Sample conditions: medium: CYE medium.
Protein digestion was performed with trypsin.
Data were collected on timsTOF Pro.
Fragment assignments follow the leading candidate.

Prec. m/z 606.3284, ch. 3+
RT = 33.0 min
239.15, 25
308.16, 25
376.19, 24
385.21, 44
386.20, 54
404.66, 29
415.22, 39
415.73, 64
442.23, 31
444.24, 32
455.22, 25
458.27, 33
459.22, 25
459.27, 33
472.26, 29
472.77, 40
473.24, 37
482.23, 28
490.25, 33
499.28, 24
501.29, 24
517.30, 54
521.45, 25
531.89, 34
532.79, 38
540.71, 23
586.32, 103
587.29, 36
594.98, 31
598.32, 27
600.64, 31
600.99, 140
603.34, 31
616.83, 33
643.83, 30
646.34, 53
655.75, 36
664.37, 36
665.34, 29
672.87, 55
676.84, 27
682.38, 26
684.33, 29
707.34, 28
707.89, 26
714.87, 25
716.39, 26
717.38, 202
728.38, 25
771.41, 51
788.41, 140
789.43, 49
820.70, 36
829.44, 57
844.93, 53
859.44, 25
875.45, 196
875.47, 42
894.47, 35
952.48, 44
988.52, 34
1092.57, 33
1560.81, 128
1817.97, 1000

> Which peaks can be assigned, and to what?
y(4)+ (517.30), y(5)+ +E (646.34), y(6)+ +A (717.38), y(7)+ +A (788.41), y(8)+ +S (875.45), y(12)++ (672.87), y(14)+ +SE (1560.81), y(15)++ +Q (844.93), b(4)+ (473.24), b(5)+ +I (586.32), b(7)+ +KD (829.44), b(7)++ (415.22), b(14)++ (771.41), y(3)-H2O+ (386.20), y(4)-H2O+ (499.28), b(2)-H2O+ (239.15), b(4)-H2O+ (455.22), int(AAEL) (385.21), int(AELQ) (442.23), int(KDLS) (444.24)

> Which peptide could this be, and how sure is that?
KQSEIKDLSAAELQEK (0.99)

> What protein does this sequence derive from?
Large ribosomal subunit protein uL29 (rpmC, A5FMZ2), residues 2 to 17.

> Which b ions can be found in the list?
b4, b5, b7 and b14.

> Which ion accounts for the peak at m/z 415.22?
What appears at m/z 415.22 is b(7)++, namely the first 7 residues (KQSEIKD), charge 2+.